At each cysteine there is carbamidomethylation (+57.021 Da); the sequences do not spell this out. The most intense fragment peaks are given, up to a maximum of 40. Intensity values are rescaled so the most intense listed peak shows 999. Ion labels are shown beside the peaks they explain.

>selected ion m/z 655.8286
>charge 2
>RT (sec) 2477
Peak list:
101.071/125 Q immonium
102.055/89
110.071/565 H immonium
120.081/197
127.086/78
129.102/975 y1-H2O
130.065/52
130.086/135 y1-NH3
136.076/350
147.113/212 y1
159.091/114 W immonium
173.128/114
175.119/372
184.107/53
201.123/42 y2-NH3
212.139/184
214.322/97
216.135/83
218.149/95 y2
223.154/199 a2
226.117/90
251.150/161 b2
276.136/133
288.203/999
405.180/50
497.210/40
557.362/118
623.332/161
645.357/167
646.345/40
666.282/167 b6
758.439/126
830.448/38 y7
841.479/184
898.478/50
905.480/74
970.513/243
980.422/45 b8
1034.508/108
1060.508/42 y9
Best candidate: HLDDANWQIAK
Estimated confidence: firm
Modifications: none
Calculated mass: 1309.6415 Da
Precursor mass error: +0.9 ppm
Share of listed intensity explained: 41%
Cleavages seen: 6 of 10
Taxon: Dreissena polymorpha
Neutral mass: 1309.643 Da
Stretches of unproven order: H1-L2, A5-N6, W7-Q8
Probably mixed in: M(ox)KEM(ox)ILEDLR, charge 2, m/z 655.33; its peaks: y1 175.119, b2 276.136, y2 288.203, b3 405.180, y5 645.357, y6 758.439, y7 905.480

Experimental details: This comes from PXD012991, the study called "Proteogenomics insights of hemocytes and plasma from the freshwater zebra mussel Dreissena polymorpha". Biological source: Dreissena polymorpha. Protease for the digest: trypsin. Acquired on Q Exactive.